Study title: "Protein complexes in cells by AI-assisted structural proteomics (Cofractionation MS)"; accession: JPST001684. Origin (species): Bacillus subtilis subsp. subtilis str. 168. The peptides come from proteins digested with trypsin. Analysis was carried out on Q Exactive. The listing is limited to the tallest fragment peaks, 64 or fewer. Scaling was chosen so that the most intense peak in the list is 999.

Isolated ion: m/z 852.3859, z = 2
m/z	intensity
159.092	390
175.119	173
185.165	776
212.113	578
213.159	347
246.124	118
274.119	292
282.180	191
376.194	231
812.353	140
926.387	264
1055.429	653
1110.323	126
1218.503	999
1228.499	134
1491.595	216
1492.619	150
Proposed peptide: no peptide assigned